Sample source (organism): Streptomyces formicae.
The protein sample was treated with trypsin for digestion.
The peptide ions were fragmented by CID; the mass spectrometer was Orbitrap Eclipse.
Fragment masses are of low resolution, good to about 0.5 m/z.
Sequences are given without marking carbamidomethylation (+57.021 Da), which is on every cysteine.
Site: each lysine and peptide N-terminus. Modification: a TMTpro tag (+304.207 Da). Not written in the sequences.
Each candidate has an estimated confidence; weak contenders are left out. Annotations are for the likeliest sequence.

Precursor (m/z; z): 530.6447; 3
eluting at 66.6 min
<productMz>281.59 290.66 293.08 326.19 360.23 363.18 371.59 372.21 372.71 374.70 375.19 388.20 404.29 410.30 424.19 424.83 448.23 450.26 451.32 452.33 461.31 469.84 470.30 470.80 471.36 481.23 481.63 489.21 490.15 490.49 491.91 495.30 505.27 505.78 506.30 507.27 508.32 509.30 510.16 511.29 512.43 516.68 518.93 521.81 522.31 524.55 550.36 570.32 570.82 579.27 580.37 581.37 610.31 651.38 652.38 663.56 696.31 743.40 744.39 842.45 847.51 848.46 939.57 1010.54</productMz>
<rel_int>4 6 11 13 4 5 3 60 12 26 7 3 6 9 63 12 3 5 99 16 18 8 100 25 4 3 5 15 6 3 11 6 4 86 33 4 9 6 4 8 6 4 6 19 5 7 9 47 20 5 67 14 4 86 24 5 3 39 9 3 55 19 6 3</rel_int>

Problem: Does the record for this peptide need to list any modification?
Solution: No modifications to list.

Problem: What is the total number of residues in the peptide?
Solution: It contains 8 residues.

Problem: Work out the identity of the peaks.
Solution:
y1 +K	451.32
y3 +YE	743.40
y3 2+	372.21
y4 +V	842.45
y5 +P	939.57
y5 2+	470.30
y7 2+ +FA	579.27
b3 +QFA	651.38
b3 2+	326.19
b4 2+ +P	374.70
b5 +V	847.51
b5 2+	424.19
b7 2+ +YE	570.32
y5-H2O 2+	461.31
y6 2+ or b6 2+	505.78
y2 or b2	580.37
y1 13C	452.33
b3 13C	652.38
y3 13C	744.39
b5 13C	848.46

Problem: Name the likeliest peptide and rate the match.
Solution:
#1 QFAPVYEK (99%)

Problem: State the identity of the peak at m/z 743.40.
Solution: The signal at m/z 743.40 corresponds to y3, namely the last 3 residues (YEK), charge 1+.

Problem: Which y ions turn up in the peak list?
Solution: y1, y3, y4, y5 and y7.